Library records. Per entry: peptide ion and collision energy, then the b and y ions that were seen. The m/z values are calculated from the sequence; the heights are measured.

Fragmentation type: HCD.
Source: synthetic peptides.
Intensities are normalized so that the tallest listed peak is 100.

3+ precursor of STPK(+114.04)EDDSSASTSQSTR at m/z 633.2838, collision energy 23
189.087	28	b(2)
276.167	2	y(2)
289.648	1	y(5)^2
340.172	3	y(6)^2
363.199	6	y(3)
383.688	7	y(7)^2
419.207	3	y(8)^2
462.723	2	y(9)^2
491.257	7	y(4)
506.239	1	y(10)^2
531.223	2	b(9)^2
566.741	7	b(10)^2
578.289	20	y(5)
610.257	4	b(11)^2
621.266	28	y(12)^2
660.781	2	b(12)^2
679.337	17	y(6)
685.787	1	y(13)^2
766.369	31	y(7)
768.326	1	b(14)^2
806.856	2	y(14)^2
855.382	100	y(15)^2
887.374	1	b(7)
924.438	2	y(9)
974.406	2	b(8)
1061.438	3	b(9)
1132.475	3	b(10)

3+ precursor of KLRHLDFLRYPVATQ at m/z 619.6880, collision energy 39
147.076	100	y(1)
242.186	2	b(2)
248.124	43	y(2)
268.177	4	b(4)^2
319.161	2	y(3)
324.719	4	b(5)^2
382.232	8	b(6)^2
398.287	18	b(3)
455.767	5	b(7)^2
512.309	7	b(8)^2
535.346	4	b(4)
590.359	45	b(9)^2
648.430	3	b(5)
671.891	18	b(10)^2
720.417	14	b(11)^2
763.457	44	b(6)
769.951	40	b(12)^2
805.470	26	b(13)^2
855.994	2	b(14)^2
910.526	3	b(7)
1023.610	4	b(8)
1094.599	2	y(9)

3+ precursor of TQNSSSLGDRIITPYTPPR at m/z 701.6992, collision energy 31
175.119	7	y(1)
230.114	28	b(2)
344.156	5	b(3)
365.698	7	y(6)^2
369.224	5	y(3)
416.222	3	y(7)^2
580.289	2	b(11)^2
607.356	7	y(10)^2
633.336	4	y(5)
693.380	13	y(12)^2
730.388	16	y(6)
749.922	5	y(13)^2
793.438	15	y(14)^2
817.413	2	b(15)^2
831.436	10	y(7)
836.954	26	y(15)^2
880.471	24	y(16)^2
916.463	2	b(17)^2
937.492	100	y(17)^2
944.520	3	y(8)
1001.521	2	y(18)^2

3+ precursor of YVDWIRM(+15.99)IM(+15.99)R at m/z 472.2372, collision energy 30
175.119	4	y(1)
263.139	10	b(2)
369.691	3	y(5)^2
378.166	3	b(3)
426.233	5	y(6)^2
519.273	19	y(7)^2
576.786	100	y(8)^2
582.274	3	y(4)
626.320	38	y(9)^2

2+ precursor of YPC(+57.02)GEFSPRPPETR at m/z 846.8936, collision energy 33
175.119	26	y(1)
261.123	8	b(2)
276.167	100	y(2)
421.154	8	b(3)
470.254	4	y(8)^2
502.262	4	y(4)
543.788	19	y(9)^2
599.315	46	y(5)
607.218	8	b(5)
636.820	13	y(11)^2
716.836	15	y(12)^2
754.286	5	b(6)
765.362	29	y(13)^2
841.319	4	b(7)
852.469	7	y(7)
1086.569	4	y(9)
1094.472	21	b(9)
1417.620	48	b(12)
1432.664	4	y(12)
1518.668	8	b(13)

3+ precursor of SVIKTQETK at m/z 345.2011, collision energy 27
147.113	10	y(1)
187.108	21	b(2)
248.160	23	y(2)
367.706	38	y(6)^2
377.203	6	y(3)
424.248	51	y(7)^2
473.782	6	y(8)^2
505.262	7	y(4)
606.309	100	y(5)
734.404	49	y(6)

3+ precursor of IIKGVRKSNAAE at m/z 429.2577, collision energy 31
148.060	75	y(1)
219.098	18	y(2)
227.175	16	b(2)
466.251	13	y(9)^2
498.819	7	b(9)^2
530.299	100	y(10)^2
534.338	18	b(10)^2
569.856	15	b(11)^2
586.841	51	y(11)^2
619.305	1	y(6)
931.496	9	y(9)

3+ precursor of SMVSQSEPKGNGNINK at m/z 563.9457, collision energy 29
147.113	11	y(1)
219.080	35	b(2)
261.156	7	y(2)
318.148	4	b(3)
374.240	2	y(3)
405.180	2	b(4)
471.262	7	y(9)^2
579.299	9	y(11)^2
643.328	9	y(12)^2
686.844	83	y(13)^2
716.369	5	y(7)
736.379	100	y(14)^2
772.362	2	b(15)^2
801.899	2	y(15)^2
941.516	13	y(9)
1157.591	4	y(11)

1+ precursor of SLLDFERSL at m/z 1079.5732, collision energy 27
201.123	2	b(2)
375.235	21	y(3)
429.234	4	b(4)
504.278	3	y(4)
576.303	3	b(5)
651.346	100	y(5)
766.373	6	y(6)
861.446	21	b(7)
879.457	3	y(7)
948.479	11	b(8)

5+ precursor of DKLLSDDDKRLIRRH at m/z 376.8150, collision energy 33
156.077	36	y(1)
244.129	54	b(2)
284.188	2	y(6)^3
291.185	2	y(4)^2
326.886	100	y(7)^3
347.727	5	y(5)^2
357.213	85	b(3)
365.228	29	y(8)^3
403.571	47	y(9)^3
441.913	46	y(10)^3
470.297	28	b(4)
470.924	85	y(11)^3
471.596	24	b(12)^3
489.825	8	y(7)^2
508.618	5	y(12)^3
546.313	2	y(13)^3
547.339	2	y(8)^2
604.852	2	y(9)^2
662.366	3	y(10)^2
705.882	3	y(11)^2

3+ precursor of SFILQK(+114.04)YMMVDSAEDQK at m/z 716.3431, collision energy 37
147.113	48	y(1)
235.108	100	b(2)
275.171	36	y(2)
348.192	47	b(3)
390.198	37	y(3)
461.276	12	b(4)
519.241	21	y(4)
590.278	24	y(5)
677.310	36	y(6)
779.376	12	b(12)^2
792.337	62	y(7)
891.405	33	y(8)
1022.446	31	y(9)
1153.486	21	y(10)
1316.550	14	y(11)